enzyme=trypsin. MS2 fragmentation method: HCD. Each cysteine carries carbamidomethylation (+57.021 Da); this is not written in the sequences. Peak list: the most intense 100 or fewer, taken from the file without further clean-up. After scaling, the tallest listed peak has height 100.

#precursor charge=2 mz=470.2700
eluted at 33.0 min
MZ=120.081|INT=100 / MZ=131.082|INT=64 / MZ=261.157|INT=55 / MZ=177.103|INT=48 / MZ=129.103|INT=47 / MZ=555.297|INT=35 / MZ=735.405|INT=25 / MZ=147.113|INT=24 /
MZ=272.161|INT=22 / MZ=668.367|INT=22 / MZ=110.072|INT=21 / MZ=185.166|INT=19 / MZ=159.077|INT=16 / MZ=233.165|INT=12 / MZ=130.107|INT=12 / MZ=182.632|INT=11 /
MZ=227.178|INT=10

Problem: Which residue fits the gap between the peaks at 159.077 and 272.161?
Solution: Observed 113.084, residue mass 113.084, matched to leucine or isoleucine (L/I).

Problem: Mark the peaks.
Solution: 147.11 y1, 261.16 y2, 555.30 y4, 159.08 b2, 272.16 b3, 129.10 y1-H2O, 131.08 a2, 227.18 int(LI), 120.08 Imm-F, 130.11 y1-H2O 13C

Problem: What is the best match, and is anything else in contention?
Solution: SALIFFNK (secure)

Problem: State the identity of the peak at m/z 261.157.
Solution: The peak at m/z 261.157 belongs to y2, i.e. the last 2 residues (NK), charge 1+.

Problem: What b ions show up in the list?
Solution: b2 and b3.

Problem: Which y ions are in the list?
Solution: y1, y2 and y4.

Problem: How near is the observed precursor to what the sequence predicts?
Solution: m/z calculated: 470.2686. Resulting error: +3.1 ppm.